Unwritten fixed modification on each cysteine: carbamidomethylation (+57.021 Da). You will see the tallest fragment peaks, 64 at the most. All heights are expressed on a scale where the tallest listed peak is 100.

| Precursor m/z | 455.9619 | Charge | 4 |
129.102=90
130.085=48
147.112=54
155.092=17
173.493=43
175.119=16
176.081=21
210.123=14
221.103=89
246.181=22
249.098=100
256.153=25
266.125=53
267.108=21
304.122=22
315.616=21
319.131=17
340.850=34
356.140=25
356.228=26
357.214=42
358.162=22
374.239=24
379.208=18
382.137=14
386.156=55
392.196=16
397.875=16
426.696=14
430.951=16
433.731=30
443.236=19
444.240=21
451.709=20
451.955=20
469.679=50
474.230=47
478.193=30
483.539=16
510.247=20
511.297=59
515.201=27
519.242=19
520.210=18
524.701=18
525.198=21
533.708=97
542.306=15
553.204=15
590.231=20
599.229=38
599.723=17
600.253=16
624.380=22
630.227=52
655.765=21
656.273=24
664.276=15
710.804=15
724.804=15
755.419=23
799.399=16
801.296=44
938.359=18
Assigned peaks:
129.102 → y1-H2O
130.085 → y1-NH3
147.112 → y1
221.103 → a2
246.181 → y2
249.098 → b2
256.153 → y4++
266.125 → int. HQ
267.108 → int. HE
315.616 → b5++
340.850 → y8+++
356.140 → b9+++
356.228 → y3-H2O
357.214 → y3-NH3
358.162 → a3
374.239 → y3
379.208 → int. LHQ
382.137 → int. HED
386.156 → b3
397.875 → y10+++
433.731 → y7-NH3++
451.709 → prec-NH3++++
451.955 → prec-NH3++++ isotope
469.679 → b8++
510.247 → int. HQML
511.297 → y4
515.201 → b4
524.701 → b9-H2O++
525.198 → b9-NH3++
533.708 → b9++
590.231 → b10-H2O++
599.229 → b10++
624.380 → y5
630.227 → b5
655.765 → b11++
656.273 → b11++ isotope
755.419 → y6
801.296 → b7
938.359 → b8
Rank 1: [-17.0265]-QHHEDGNHQMLHQVK (99%)
PTMs: cyclisation to pyroglutamate on the N-terminus | Chemical formula: C76H113N27O24S | Precursor error: +0.7 ppm | Matched intensity: 74% | Cleavages seen: 12 of 14 | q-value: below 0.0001 | Protein match: Beta-mannosidase (Manba, Q8K2I4) | Protein's organism: Mus musculus | Measured neutral mass: 1819.818 Da | Residues the ladder does not order: Q1-H2, G6-N7

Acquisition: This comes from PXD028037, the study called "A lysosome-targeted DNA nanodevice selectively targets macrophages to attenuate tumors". Sampled organism(s): Mus musculus. The peptides come from proteins digested with trypsin. Instrument used: Orbitrap Fusion Lumos. Fragmentation used: HCD.